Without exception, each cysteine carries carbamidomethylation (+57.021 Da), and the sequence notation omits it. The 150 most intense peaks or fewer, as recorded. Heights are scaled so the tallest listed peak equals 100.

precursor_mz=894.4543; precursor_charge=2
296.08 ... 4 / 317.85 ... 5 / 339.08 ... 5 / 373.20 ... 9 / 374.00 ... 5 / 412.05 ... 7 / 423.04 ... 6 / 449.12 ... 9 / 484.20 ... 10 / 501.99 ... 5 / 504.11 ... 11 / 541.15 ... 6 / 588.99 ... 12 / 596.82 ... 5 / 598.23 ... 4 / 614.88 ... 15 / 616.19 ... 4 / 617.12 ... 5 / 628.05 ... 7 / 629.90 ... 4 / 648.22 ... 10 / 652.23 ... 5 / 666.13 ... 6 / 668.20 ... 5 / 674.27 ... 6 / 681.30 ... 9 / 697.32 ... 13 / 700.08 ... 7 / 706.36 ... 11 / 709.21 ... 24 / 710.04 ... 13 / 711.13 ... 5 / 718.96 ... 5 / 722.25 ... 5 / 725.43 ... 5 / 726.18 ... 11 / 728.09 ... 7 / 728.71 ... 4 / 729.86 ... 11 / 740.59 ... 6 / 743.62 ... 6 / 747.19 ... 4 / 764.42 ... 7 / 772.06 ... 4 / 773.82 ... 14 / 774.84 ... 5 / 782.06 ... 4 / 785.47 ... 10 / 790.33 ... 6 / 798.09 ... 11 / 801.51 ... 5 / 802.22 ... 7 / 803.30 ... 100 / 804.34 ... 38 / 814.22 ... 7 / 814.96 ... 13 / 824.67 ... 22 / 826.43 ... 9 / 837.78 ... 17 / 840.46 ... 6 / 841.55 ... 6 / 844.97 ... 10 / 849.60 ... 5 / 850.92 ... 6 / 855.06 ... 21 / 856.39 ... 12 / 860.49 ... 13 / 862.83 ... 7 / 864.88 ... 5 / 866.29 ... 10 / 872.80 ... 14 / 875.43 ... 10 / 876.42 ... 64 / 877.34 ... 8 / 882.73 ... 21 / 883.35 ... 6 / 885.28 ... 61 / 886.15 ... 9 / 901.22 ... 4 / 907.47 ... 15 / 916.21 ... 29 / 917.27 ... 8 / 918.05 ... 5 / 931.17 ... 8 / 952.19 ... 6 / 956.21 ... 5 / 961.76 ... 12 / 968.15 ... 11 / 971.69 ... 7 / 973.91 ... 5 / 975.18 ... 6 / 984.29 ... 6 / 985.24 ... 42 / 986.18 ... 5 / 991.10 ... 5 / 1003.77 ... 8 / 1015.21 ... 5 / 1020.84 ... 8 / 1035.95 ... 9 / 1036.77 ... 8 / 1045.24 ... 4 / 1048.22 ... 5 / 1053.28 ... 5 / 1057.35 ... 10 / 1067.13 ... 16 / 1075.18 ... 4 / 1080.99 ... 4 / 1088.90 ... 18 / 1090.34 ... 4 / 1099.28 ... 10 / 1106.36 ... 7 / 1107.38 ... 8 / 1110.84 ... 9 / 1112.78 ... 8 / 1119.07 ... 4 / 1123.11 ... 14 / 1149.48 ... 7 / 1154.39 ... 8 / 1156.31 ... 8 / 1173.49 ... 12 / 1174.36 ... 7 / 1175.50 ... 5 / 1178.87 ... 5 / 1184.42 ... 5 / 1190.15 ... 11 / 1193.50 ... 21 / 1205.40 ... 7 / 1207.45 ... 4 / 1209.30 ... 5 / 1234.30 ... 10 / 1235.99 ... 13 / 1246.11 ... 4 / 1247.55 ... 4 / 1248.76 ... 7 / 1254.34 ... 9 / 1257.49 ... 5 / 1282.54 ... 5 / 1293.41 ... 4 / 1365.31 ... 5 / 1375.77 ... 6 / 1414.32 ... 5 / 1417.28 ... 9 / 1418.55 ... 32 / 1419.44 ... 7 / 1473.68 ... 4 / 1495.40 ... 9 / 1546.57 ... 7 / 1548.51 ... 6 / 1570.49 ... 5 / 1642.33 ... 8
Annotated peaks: y3 423.04 | y5 706.36 | y6 803.30 | y7 916.21 | y8 1045.24 | y9 1173.49 | y11 1417.28 | y11^2 709.21 | y12 1546.57 | y12^2 773.82 | b5 614.88 | b8 985.24 | y9-17 1156.31 | b6-17 726.18 | b7-17 855.06 | b8-17 968.15 | prec-18^2 885.28 | y6 13C 804.34 | y7 13C 917.27 | b8 13C 986.18 | y9 13C 1174.36
Assignment: QIEPFQELPPWEFK
Posterior probability: 0.98
Theoretical neutral mass: 1786.8930 Da
Matched intensity: 29%
Backbone bonds with an ion: 8 of 13
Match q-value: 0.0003
Measured neutral mass: 1786.894 Da

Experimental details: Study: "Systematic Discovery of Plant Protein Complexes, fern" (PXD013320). Organism of origin: Ceratopteris richardii. Proteins were cut into peptides with trypsin. Note that the instrument was Orbitrap Fusion. Fragment tolerance: 0.5 m/z.